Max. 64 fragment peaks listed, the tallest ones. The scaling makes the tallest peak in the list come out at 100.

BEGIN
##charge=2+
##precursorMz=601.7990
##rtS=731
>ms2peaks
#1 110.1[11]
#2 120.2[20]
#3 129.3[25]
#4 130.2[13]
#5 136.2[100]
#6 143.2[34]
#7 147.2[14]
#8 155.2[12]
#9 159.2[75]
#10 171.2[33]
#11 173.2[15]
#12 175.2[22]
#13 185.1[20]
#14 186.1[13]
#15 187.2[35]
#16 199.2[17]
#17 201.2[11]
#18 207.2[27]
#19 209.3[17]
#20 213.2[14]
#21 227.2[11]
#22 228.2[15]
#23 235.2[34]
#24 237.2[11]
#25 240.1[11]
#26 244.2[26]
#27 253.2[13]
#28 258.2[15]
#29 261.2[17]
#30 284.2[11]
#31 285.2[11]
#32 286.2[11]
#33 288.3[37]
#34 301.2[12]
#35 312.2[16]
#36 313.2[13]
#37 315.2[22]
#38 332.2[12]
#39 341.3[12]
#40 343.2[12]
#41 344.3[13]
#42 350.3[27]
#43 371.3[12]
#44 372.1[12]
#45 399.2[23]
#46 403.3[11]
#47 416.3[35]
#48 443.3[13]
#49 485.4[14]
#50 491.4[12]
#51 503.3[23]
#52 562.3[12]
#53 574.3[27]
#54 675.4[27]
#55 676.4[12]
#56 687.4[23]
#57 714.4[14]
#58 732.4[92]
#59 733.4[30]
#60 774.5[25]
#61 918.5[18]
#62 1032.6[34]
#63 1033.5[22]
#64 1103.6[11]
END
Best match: VAGGWGTASPGSR (confidence 0.99)
Formula: C51H79N17O17; Error: -0.4 ppm; Intensity explained: 44%; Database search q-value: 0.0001; Protein: High mobility group protein DSP1 (LOC725551, A0A7M7L1Y4); Residues: 7-19; Species: Apis mellifera; Precursor neutral mass: 1201.583 Da
Fragment annotation:
- 732.4: y8
- 159.2: imm. W
- 416.3: y4
- 143.2: a2
- 1032.6: y11
- 171.2: b2
- 733.4: y8 isotope
- 574.3: y6
- 675.4: y7
- 244.2: y2-H2O
- 503.3: y5
- 399.2: y4-NH3
- 1033.5: y11 isotope
- 175.2: y1
- 918.5: y9
- 228.2: b3
- 714.4: y8-H2O
- 443.3: a5
- 676.4: y7 isotope
- 301.2: y3-H2O
- 1103.6: y12
- 285.2: b4

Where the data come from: Taxonomy: Apis mellifera. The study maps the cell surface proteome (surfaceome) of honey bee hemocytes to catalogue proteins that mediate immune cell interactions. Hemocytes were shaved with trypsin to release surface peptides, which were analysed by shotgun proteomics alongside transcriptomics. The protein sample was treated with trypsin for digestion. Tandem mass spectra were obtained on Orbitrap Exploris 240 by means of HCD fragmentation. The fragment scans are low resolution (about ±0.5 m/z).